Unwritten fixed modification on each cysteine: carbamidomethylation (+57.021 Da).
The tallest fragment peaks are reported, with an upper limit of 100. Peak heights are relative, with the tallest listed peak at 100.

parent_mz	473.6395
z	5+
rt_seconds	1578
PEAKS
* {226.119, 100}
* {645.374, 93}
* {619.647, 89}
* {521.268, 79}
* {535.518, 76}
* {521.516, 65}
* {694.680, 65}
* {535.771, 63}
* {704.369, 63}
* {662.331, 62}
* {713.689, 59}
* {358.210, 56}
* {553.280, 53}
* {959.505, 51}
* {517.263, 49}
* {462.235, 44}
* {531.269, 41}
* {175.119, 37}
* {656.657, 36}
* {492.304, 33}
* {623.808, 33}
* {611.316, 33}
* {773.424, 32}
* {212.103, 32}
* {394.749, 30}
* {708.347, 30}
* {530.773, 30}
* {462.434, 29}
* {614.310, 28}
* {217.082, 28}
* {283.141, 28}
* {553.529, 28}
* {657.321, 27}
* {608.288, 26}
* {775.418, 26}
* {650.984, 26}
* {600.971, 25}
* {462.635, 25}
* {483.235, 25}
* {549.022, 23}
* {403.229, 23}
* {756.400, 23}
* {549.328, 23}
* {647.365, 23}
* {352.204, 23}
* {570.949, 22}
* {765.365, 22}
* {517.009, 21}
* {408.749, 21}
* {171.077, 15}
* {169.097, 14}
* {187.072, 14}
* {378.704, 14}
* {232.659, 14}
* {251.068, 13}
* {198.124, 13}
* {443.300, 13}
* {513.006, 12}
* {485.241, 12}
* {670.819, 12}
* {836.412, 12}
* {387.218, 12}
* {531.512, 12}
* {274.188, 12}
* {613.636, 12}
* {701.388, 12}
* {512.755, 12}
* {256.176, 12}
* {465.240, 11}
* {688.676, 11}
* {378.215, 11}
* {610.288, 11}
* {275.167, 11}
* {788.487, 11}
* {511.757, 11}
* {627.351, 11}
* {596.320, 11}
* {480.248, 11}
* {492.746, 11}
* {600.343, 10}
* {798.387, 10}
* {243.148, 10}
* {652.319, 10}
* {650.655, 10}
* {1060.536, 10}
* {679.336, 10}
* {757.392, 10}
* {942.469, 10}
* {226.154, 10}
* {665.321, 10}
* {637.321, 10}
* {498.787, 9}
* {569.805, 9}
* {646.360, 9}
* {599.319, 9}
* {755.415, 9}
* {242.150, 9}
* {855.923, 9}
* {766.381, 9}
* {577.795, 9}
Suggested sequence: GPAGPQGPRGDKGETGEQGDRGIK
Probability: 90%
PTMs: none; Molecular formula: C96H158N34O36; Precursor mass error: +1.4 ppm; Bonds covered: 10 of 23; From protein: Collagen alpha-1(I) chain (COL1A1, P02452); Protein positions: 1085-1108; Organism: Homo sapiens
Peaks accounted for: 198.124 a3, 226.119 b3, 283.141 b4, 378.215 y7-H2O(2+), 378.704 y7-NH3(2+), 387.218 y7(2+), 462.235 y23(5+), 462.434 y23(5+) M+1, 462.635 y23(5+) M+2, 480.248 y9(2+), 530.773 y10(2+), 619.647 y18(3+), 623.808 y12(2+), 627.351 y6-H2O, 645.374 y6, 662.331 b8, 679.336 y13-NH3(2+), 694.680 y20(3+), 713.689 y21(3+), 755.415 y7-H2O, 756.400 y7-NH3, 765.365 y15-NH3(2+), 773.424 y7, 942.469 y9-NH3, 959.505 y9, 1060.536 y10

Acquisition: Sample: Homo sapiens. Experimental condition: material: colon mucosa biopsy; clinical group: rheumatoid arthritis, gastrointestinal healthy; method: label-free LC-MS/MS, Q Exactive Plus, positive DDA. The proteins were cleaved with trypsin. The fragmentation method was HCD.